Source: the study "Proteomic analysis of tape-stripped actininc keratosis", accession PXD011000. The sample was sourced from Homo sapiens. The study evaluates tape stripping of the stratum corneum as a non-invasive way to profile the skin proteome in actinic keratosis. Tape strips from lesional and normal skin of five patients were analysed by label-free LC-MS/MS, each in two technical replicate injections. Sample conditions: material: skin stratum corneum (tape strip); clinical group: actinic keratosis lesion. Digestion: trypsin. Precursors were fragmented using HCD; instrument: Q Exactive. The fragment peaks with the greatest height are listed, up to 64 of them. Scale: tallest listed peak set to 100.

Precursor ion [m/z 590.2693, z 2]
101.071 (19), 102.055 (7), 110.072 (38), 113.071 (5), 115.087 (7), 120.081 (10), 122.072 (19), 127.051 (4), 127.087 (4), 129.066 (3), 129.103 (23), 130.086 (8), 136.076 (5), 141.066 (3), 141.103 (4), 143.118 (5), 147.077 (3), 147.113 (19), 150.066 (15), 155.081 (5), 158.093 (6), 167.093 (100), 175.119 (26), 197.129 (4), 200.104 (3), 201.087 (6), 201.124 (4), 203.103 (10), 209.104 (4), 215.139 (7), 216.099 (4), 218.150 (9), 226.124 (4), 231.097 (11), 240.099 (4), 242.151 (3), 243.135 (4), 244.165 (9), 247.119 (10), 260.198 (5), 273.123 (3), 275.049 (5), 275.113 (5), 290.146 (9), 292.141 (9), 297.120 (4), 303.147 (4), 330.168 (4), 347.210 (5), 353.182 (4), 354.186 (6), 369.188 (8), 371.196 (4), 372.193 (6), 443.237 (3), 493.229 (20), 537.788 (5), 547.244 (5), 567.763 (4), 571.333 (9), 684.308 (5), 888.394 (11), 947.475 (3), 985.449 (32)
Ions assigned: 101.071 = imm(Q); 102.055 = imm(E); 110.072 = imm(H); 120.081 = imm(F); 127.087 = int(PG-CO); 155.081 = int(PG); 158.093 = y1-NH3+; 167.093 = a1+; 175.119 = y1+; 273.123 = y2-NH3+; 290.146 = y2+; 292.141 = b2+; 493.229 = y8++; 547.244 = y4+; 684.308 = y5+; 888.394 = y7+; 985.449 = y8+
First choice: H[+57.0215]PGFHQEDR
Match confidence: 50%
Not ruled out: [+57.0215]-HPGFHQEDR, probability 40%
From protein: Filaggrin (FLG, P20930)
Protein positions: 1308-1316